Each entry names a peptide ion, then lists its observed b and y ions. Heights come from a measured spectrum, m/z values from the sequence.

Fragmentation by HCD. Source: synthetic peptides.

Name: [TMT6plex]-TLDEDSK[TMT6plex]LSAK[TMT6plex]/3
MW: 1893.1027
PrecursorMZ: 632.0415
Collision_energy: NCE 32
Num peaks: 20
331.218 80 b1
376.276 80 y1
444.302 50 b2
447.313 50 y2
502.847 50 y5^2
534.345 130 y3
546.363 999 y6^2
559.329 250 b3
603.877 100 y7^2
624.348 120 b7^2
647.429 80 y4
668.398 400 y8^2
680.890 120 b8^2
688.371 40 b4
724.406 70 b9^2
725.911 110 y9^2
759.924 40 b10^2
782.453 150 y10^2
803.398 440 b5
890.430 10 b6

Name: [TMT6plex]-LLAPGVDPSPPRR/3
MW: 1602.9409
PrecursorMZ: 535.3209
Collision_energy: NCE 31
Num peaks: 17
175.119 30 y1
263.166 90 y4^2
306.682 10 y5^2
343.254 30 b1
355.209 999 y6^2
412.722 10 y7^2
456.338 50 b2
525.326 40 y4
527.375 140 b3
539.294 10 y10^2
612.358 10 y5
631.354 10 y12^2
681.450 40 b5
709.410 40 y6
715.422 20 b12^2
780.518 20 b6
895.545 380 b7

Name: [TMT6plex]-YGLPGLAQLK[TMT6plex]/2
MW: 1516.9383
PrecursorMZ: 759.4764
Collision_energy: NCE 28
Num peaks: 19
376.276 200 y1
393.234 180 b1
450.255 140 b2
478.311 100 y7^2
489.360 90 y2
563.339 999 b3
617.418 100 y3
660.392 30 b4
688.456 110 y4
717.413 40 b5
801.540 30 y5
830.497 80 b6
858.561 40 y6
901.534 40 b7
955.614 769 y7
1029.593 60 b8
1068.698 30 y8
1125.719 120 y9
1142.677 70 b9

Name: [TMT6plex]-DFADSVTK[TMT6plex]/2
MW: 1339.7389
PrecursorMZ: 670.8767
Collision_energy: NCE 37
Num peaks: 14
345.197 979 b1
376.276 539 y1
477.323 589 y2
492.266 350 b2
563.303 230 b3
576.392 140 y3
663.424 769 y4
678.330 999 b4
765.362 290 b5
778.451 190 y5
849.488 170 y6
864.430 180 b6
965.478 80 b7
996.556 180 y7

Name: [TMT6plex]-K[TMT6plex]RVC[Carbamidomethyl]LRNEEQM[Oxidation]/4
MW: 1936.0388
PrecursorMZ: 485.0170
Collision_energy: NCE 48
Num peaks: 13
166.053 999 y1
248.515 266 b2^3
294.218 266 b1^2
334.881 100 b4^3
372.268 200 b2^2
372.576 266 b5^3
421.802 233 b3^2
424.609 566 b6^3
462.624 466 b7^3
501.818 233 b4^2
505.638 500 b8^3
548.652 366 b9^3
558.360 533 b5^2

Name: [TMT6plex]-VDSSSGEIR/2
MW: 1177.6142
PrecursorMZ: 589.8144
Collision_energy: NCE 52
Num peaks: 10
175.119 999 y1
288.203 599 y2
329.239 230 b1
444.266 380 b2
531.298 150 b3
561.299 40 y5
618.330 120 b4
705.362 60 b5
735.363 190 y7
762.383 130 b6

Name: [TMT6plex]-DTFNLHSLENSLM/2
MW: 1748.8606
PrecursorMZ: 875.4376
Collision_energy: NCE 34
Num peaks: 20
150.058 20 y1
263.142 30 y2
345.197 110 b1
446.245 90 b2
479.253 629 b6^2
522.263 40 y9^2
522.769 999 b7^2
579.311 160 b8^2
593.313 100 b3
643.833 490 b9^2
700.854 300 b10^2
706.344 50 y6
707.356 739 b4
744.370 190 b11^2
800.912 30 b12^2
820.440 949 b5
957.499 190 b6
1044.531 70 b7
1157.615 20 b8
1286.658 10 b9

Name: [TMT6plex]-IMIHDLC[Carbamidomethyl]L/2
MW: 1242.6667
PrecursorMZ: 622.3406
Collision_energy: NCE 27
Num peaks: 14
292.133 410 y2
343.254 50 b1
362.723 90 b4^2
405.217 80 y3
420.236 999 b5^2
474.295 40 b2
476.778 739 b6^2
520.244 30 y4
556.793 999 b7^2
587.379 150 b3
657.302 50 y5
724.438 150 b4
839.465 210 b5
952.549 240 b6

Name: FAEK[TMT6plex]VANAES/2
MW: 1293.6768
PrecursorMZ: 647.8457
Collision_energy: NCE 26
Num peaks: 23
106.050 10 y1
219.113 190 b2
235.092 160 y2
306.130 80 y3
348.155 70 b3
402.744 90 b5^2
420.173 130 y4
438.263 170 b6^2
491.210 110 y5
495.285 260 b7^2
530.803 569 b8^2
538.793 40 y8^2
574.311 30 y9^2
590.278 60 y6
595.324 480 b9^2
705.413 569 b4
804.482 809 b5
875.519 999 b6
947.536 120 y7
989.562 539 b7
1060.599 410 b8
1076.578 160 y8
1189.641 30 b9

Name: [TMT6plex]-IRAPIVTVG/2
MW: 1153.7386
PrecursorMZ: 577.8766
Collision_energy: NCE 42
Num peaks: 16
175.108 430 y2
276.155 46 y3
334.226 488 b4^2
343.254 151 b1
390.768 999 b5^2
440.303 918 b6^2
490.826 639 b7^2
499.355 256 b2
540.361 81 b8^2
570.393 93 b3
585.361 23 y6
667.445 58 b4
780.529 523 b5
812.499 46 y8
879.598 232 b6
980.645 186 b7

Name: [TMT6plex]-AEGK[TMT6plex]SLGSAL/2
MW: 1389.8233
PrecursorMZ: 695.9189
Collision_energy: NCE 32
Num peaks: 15
203.139 40 y2
301.207 240 b1
430.250 280 b2
452.787 10 y7^2
466.284 180 b5^2
487.271 30 b3
522.826 539 b6^2
551.337 380 b7^2
594.853 789 b8^2
630.372 999 b9^2
844.529 20 b4
904.567 10 y7
931.561 10 b5
961.588 110 y8
1090.631 80 y9

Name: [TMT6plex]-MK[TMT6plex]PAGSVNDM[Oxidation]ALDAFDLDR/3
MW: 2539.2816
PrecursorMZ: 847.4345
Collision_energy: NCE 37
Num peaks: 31
175.119 549 y1
290.146 40 y2
333.166 10 y5^2
359.738 210 b2^2
361.211 140 b1
403.230 500 y3
408.264 10 b3^2
443.783 100 b4^2
472.294 140 b5^2
515.810 480 b6^2
518.257 80 y4
565.344 190 b7^2
622.365 230 b8^2
665.325 80 y5
679.879 999 b9^2
718.469 180 b2
736.362 609 y6
753.396 110 b10^2
788.915 70 b11^2
845.457 20 b12^2
851.389 270 y7
886.558 30 b4
902.971 40 b13^2
943.580 40 b5
964.473 170 y8
1030.612 80 b6
1035.510 190 y9
1129.680 40 b7
1182.546 20 y10
1243.723 20 b8
1358.750 30 b9

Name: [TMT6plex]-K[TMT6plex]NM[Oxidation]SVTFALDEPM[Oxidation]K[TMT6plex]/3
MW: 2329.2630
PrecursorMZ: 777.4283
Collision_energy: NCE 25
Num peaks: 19
310.686 320 y3^2
376.276 80 y1
468.273 40 b4^2
517.807 200 b5^2
568.331 200 b6^2
620.364 639 y3
641.865 240 b7^2
677.384 519 b8^2
733.926 480 b9^2
749.406 280 y4
791.439 679 b10^2
855.960 999 b11^2
864.433 320 y5
977.518 160 y6
1048.555 120 y7
1195.623 40 y8
1296.671 40 y9
1353.760 40 b8
1710.914 40 b11

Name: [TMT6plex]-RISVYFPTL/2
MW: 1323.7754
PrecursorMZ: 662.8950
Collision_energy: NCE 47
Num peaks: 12
132.102 210 y1
233.150 999 y2
330.202 420 y3
343.232 430 b4^2
386.271 719 b1
424.763 679 b5^2
498.297 110 b6^2
499.355 80 b2
586.387 480 b3
685.456 949 b4
848.519 739 b5
995.588 130 b6